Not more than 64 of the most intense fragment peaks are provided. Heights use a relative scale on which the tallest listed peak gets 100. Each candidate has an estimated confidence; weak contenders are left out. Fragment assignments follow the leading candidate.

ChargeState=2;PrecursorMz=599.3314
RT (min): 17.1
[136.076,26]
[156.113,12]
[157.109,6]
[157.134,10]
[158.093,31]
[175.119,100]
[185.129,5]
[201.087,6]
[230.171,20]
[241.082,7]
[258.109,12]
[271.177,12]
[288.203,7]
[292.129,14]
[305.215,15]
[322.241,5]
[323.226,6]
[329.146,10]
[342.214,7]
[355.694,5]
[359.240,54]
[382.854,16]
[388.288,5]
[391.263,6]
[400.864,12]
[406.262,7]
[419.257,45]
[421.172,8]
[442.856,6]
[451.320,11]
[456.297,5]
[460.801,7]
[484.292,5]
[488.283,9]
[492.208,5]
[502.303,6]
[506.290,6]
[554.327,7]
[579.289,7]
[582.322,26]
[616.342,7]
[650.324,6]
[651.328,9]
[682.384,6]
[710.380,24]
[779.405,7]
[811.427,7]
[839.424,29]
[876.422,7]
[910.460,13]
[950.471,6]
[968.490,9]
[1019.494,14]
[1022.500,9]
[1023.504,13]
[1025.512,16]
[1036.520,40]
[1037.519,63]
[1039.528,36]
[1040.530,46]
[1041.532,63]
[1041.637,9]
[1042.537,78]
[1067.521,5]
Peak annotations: 175.119 = y1, 288.203 = y2, 359.240 = y3, 488.283 = y4, 616.342 = y5, 779.405 = y6, 419.257 = b1, 582.322 = b2, 710.380 = b3, 839.424 = b4, 910.460 = b5, 157.109 = y1-H2O, 158.093 = y1-NH3, 271.177 = y2-NH3, 342.214 = y3-NH3, 391.263 = a1, 554.327 = a2, 682.384 = a3, 811.427 = a4, 329.146 = int QEA, 421.172 = int YQE, 492.208 = int YQEA, 136.076 = imm(Y), 305.215 = tag ion
Proposed peptide: (+304.21)-NYQEALR - 0.99
Calculated monoisotopic mass: 1196.6474 Da
Precursor error: +0.7 ppm
Explained intensity: 43%
Cleavages seen: 6 of 6
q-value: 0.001
Protein: Vacuolar protein sorting-associated protein 11 homolog (Vps11, D3ZTB4)
Protein's organism: Rattus norvegicus
Observed mass: 1196.648 Da

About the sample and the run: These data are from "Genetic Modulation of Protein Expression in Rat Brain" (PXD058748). Species sampled: Rattus norvegicus. Experimental condition: material: whole brain. The proteins underwent trypsin digestion. Spectra from Orbitrap Fusion, fragmentation method HCD.